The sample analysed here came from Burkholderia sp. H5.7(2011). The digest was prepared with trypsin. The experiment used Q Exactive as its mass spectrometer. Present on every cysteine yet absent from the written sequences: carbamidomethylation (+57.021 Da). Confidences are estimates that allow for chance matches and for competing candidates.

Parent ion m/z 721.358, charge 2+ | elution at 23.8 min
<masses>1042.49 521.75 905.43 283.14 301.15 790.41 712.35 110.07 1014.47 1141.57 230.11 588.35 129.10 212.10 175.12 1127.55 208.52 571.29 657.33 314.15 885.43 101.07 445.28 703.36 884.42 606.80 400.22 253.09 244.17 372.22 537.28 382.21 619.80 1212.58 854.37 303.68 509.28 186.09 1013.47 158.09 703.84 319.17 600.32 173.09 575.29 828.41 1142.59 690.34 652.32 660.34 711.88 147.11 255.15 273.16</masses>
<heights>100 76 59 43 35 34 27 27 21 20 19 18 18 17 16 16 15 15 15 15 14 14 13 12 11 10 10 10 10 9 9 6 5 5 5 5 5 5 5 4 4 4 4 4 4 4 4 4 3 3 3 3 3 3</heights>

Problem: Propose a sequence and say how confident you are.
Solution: GATAVHDSDLNSVR
Estimated probability: 99%

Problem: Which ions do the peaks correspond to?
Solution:
- y9, 1042.49
- y9^2, 521.75
- y8, 905.43
- b4-H2O, 283.14
- b4, 301.15
- y7, 790.41
- prec-H2O^2, 712.35
- imm H, 110.07
- y10, 1141.57
- b3, 230.11
- y5, 588.35
- b3-H2O, 212.10
- y1, 175.12
- y10^2, 571.29
- y12^2, 657.33
- a2, 101.07
- y6, 703.36
- y11^2, 606.80
- b5, 400.22
- internal HD, 253.09
- a5, 372.22
- b6, 537.28
- b5-H2O, 382.21
- y11, 1212.58
- b9, 854.37
- a6, 509.28
- y1-NH3, 158.09
- internal AT, 173.09
- b7, 652.32
- a4, 273.16

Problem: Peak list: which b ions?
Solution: b3, b4, b5, b6, b7 and b9.

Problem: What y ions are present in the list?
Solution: y1, y5, y6, y7, y8, y9, y10, y11 and y12.